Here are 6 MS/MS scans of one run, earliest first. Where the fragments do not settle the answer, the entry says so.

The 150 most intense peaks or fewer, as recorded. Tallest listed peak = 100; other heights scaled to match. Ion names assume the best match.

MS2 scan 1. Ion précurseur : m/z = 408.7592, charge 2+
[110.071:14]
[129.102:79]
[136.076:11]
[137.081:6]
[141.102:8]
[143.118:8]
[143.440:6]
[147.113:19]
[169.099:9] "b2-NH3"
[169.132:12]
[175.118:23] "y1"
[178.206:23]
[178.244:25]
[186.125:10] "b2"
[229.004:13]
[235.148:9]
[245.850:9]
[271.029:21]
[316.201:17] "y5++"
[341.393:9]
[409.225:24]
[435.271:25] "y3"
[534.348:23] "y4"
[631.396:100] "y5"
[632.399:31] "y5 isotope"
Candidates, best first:
1. GKPVFIR	65%

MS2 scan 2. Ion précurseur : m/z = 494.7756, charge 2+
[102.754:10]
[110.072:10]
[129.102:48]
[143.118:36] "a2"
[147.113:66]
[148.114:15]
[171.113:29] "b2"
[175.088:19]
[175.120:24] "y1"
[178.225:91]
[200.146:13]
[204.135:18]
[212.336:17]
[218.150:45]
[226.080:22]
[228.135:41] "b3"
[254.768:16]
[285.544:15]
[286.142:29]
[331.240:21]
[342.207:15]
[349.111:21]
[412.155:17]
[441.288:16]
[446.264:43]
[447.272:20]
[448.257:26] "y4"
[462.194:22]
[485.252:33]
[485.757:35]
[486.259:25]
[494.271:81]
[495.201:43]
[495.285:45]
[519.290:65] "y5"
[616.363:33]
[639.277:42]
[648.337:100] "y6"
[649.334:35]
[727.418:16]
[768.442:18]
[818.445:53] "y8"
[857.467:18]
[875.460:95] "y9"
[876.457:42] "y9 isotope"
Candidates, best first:
1. LGGLEATATR	98%
Molecular formula: C41H73N13O15
Mass error: +1.8 ppm
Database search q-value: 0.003

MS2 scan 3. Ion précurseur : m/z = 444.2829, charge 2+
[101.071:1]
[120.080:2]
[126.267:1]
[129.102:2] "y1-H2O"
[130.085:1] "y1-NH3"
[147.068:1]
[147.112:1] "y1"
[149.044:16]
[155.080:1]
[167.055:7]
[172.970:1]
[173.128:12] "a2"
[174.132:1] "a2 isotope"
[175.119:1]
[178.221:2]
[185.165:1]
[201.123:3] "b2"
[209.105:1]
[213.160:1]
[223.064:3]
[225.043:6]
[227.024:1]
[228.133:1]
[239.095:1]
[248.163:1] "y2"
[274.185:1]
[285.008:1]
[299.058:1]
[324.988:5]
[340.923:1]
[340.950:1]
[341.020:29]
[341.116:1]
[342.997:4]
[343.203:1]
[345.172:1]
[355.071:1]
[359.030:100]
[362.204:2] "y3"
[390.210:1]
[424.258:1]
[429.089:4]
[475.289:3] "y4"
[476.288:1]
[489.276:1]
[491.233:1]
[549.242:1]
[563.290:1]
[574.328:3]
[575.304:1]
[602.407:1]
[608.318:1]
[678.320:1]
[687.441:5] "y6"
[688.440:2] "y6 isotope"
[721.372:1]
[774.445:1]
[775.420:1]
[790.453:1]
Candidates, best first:
1. TVLVLNTK	75%

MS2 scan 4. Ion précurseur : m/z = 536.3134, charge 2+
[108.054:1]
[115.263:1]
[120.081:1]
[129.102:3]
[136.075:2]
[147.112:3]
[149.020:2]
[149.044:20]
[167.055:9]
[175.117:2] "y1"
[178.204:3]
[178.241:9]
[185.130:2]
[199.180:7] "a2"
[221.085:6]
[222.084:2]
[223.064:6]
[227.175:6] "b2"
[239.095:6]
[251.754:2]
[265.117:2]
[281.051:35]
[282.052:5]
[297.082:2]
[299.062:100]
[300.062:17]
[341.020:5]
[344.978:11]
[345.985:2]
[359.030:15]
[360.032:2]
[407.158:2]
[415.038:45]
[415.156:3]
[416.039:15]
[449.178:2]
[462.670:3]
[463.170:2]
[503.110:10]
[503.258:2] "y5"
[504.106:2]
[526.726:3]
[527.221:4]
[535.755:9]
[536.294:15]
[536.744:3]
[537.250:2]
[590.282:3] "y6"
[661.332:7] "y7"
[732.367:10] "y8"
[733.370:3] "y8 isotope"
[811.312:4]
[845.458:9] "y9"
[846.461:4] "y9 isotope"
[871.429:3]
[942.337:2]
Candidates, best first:
1. LLLAASDAAAR	80%

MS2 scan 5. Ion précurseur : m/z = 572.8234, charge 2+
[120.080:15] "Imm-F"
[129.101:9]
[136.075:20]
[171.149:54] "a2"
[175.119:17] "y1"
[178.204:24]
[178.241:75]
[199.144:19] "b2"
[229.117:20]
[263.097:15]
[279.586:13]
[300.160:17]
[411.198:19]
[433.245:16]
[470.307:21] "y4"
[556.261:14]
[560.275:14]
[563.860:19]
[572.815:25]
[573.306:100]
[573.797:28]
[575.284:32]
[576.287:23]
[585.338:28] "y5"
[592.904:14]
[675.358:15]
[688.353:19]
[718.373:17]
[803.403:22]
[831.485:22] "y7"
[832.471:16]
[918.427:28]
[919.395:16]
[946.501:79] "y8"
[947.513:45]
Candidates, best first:
1. VVDFVDVVPR	90%
Molecular formula: C53H85N13O15
Mass error: +3.0 ppm
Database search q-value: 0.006

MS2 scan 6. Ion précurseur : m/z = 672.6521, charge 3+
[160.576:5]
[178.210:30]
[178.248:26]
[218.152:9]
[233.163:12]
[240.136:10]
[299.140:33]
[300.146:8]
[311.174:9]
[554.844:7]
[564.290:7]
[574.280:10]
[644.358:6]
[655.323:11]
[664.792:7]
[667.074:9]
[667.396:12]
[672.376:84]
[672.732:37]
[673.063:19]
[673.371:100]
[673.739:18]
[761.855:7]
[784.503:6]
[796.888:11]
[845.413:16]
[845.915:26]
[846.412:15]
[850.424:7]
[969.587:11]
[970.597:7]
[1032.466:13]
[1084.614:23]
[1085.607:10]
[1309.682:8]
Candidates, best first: unassigned

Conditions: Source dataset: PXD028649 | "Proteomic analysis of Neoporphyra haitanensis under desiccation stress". The sample was sourced from Pyropia haitanensis. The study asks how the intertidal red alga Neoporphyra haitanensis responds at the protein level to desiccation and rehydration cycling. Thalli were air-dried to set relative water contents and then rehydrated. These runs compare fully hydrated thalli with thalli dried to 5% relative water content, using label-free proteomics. Recorded for this sample: material: thalli; treatment: hydrated (control). enzyme=trypsin. The instrument in this experiment was Orbitrap Fusion Lumos; ions were fragmented by HCD.